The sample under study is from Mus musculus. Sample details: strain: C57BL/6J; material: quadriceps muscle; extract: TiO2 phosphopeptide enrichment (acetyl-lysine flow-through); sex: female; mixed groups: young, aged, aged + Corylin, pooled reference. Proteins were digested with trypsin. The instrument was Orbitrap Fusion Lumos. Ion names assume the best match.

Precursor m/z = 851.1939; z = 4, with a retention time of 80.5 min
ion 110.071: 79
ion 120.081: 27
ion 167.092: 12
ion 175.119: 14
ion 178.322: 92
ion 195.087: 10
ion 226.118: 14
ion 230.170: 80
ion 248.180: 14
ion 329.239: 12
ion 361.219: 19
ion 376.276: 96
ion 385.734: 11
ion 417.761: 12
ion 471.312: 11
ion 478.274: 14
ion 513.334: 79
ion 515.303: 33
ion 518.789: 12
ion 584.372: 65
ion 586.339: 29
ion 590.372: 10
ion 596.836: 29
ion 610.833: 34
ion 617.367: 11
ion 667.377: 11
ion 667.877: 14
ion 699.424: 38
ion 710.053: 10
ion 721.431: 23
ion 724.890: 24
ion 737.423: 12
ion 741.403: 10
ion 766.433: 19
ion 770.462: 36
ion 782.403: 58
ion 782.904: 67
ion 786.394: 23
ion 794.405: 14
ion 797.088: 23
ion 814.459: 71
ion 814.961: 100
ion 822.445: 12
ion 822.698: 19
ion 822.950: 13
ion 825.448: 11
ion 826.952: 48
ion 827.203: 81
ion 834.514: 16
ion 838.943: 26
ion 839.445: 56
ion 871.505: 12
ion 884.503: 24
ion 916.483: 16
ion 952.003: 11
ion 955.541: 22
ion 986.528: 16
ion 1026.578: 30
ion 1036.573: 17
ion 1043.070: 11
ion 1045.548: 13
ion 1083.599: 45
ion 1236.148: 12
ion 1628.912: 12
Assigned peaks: y1 +K(tmt) 376.28 | y2 +H 513.33 | y3 +A 584.37 | y4 +H 721.43 | y4^2+ 361.22 | y5 +L 834.51 | y5^2+ 417.76 | y7 +SD 1036.57 | y7^2+ 518.79 | b1 +(tmt)-V 329.24 | b3 +AD 515.30 | b4 +A 586.34 | b5 +L 699.42 | b6 +A 770.46 | b7 +N 884.50 | b8 +A 955.54 | b9 +A 1026.58 | b10 +G 1083.60 | b11^2+ +H 610.83 | b12^2+ +L 667.38 | b13^2+ +D 724.89 | b14^2+ +D 782.40 | b15^2+ +L 838.94 | y12-98^2+ 737.42 | y14-98^2+ 814.46 | int(GH-28) 167.09 | int(GH) 195.09 | int(PGA) 226.12 | H immonium 110.07 | cleaved tag 230.17 | b12^2+ M+1 667.88 | b14^2+ M+1 782.90 | y14-98^2+ M+1 814.96
Call: (tmt)-VADALANAAGHLDDLPGALS(ph)ALSDLHAHK(tmt)
Match probability: 98%
Could also be: none close
Intensity explained: 64%
Cleavages seen: 20 of 28
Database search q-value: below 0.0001
Observed mass: 3400.746 Da
Order not fixed by the main ion series: A2-D3, P16-L22, S23-D24